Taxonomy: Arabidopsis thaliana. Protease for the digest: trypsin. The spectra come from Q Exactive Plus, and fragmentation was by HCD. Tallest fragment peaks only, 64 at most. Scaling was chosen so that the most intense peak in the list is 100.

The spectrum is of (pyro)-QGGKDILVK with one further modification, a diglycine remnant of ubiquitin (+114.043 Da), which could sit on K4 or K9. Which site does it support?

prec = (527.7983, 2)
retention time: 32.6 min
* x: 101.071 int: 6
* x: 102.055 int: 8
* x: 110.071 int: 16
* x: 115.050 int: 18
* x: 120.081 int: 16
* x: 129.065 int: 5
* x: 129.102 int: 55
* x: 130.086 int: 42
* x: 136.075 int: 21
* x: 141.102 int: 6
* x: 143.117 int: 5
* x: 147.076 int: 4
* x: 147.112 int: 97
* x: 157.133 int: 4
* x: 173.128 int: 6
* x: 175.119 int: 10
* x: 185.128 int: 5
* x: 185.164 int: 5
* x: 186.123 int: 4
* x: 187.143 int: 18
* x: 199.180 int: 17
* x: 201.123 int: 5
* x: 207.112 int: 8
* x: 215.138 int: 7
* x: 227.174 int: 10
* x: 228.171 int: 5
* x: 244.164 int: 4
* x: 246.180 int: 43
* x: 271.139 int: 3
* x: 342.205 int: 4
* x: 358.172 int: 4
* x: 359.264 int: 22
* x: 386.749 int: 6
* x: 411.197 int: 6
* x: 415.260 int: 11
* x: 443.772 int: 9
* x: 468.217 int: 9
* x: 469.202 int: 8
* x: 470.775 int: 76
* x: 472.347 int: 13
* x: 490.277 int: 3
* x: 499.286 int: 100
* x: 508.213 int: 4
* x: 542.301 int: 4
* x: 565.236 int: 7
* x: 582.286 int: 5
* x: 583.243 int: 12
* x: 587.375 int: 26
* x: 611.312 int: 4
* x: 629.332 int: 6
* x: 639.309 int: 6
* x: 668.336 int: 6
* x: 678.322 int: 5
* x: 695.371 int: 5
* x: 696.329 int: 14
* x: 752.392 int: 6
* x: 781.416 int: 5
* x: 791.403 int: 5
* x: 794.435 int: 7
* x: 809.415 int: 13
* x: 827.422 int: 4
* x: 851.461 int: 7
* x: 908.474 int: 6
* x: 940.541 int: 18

K4 is the modified position, so the peptide reads (pyro)-QGGK(gg)DILVK. Checked against y1 at 147.112, y2 at 246.180 and y5 at 587.375: K4 fits, no fit for K9.

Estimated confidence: firm
Identified fragments: 147.112 y1, 246.180 y2, 359.264 y3, 472.347 y4, 587.375 y5, 415.260 y6²⁺, 443.772 y7²⁺, 468.217 b4, 583.243 b5, 696.329 b6, 809.415 b7, 908.474 b8, 129.102 y1-H2O, 130.086 y1-NH3, 228.171 y2-H2O, 565.236 b5-H2O, 678.322 b6-H2O, 791.403 b7-H2O, 668.336 a6, 781.416 a7, 101.071 Imm-Q